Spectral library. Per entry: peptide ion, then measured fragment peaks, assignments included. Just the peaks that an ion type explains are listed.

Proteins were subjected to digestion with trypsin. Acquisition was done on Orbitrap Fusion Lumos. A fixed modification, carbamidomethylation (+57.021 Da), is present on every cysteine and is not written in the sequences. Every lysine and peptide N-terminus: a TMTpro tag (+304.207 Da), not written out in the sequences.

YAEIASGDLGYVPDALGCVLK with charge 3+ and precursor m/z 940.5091
136.075 21 immonium Y
213.087 17 internal PD
284.123 47 internal PDA
331.123 17 internal ASGD
397.207 17 internal PDAL
451.319 81 y1
468.277 13 b1
539.309 15 b2
564.401 85 y2
614.258 14 internal PDALGC
638.864 13 y9^2
639.367 16 y9^2 iso1
663.469 36 y3
668.355 63 b3
781.437 84 b4
823.494 15 y4
852.473 76 b5
880.521 65 y5
978.515 11 b7-H2O
993.609 11 y6
1064.639 15 y7
1111.552 86 b8
1224.652 20 b9
1276.718 100 y9
1281.663 40 b10
1444.732 34 b11
1543.807 14 b12
P(correct): 0.99

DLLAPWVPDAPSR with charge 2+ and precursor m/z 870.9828
175.118 7 y1
213.086 2 internal PD
284.122 2 internal PDA
284.140 3 internal PW
305.214 7 whole tag
342.177 8 y3-NH3
359.203 7 y3
383.207 3 internal PWV
413.213 3 y4-NH3
420.241 41 b1
430.240 100 y4
505.330 4 a2
527.259 2 y5-H2O
528.238 2 y5-NH3
533.326 21 b2
618.413 6 a3
625.292 6 y6-NH3
642.320 21 y6
646.409 41 b3
689.451 12 a4
717.446 57 b4
741.384 4 y7
814.498 2 b5
861.982 3 precursor-H2O^2
927.466 5 y8
972.581 4 a6
1000.579 10 b6
1024.519 45 y9
1077.542 2 y10-H2O
1095.557 19 y10
1099.646 14 b7
1208.636 11 y11
1311.725 6 b9
1321.727 25 y12
P(correct): 0.99

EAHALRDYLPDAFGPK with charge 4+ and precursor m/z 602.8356
120.081 44 immonium F
205.097 2 internal FG
213.087 9 internal PD
274.690 60 y2^2
284.124 7 internal PDA
303.201 9 y3^2
305.214 6 whole tag
321.680 2 b3^2
357.197 1 b4^2
366.536 6 b7^3
420.891 8 b8^3
434.256 5 b1
451.320 74 y1
458.588 6 b9^3
505.294 6 b2
529.280 10 b11^3
540.791 4 b7-NH3^2
548.372 46 y2
549.305 17 b7^2
605.393 40 y3
630.836 24 b8^2
687.377 49 b9^2
735.905 3 b10^2
752.462 3 y4
793.417 100 b11^2
828.935 34 b12^2
829.437 39 b12^2 iso1
902.471 3 b13^2
930.976 3 b14^2
931.480 5 b14^2 iso1
1345.756 2 a9
1373.748 2 b9
1585.829 2 b11
P(correct): 0.99

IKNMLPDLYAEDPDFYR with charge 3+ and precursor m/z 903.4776
390.302 13 a1
418.299 39 b1
482.825 17 b3^2
485.250 29 y3
548.346 36 b4^2
604.886 35 b5^2
697.328 100 y5
710.926 23 b7^2
1175.499 12 y9
1500.655 18 y12
P(correct): 0.99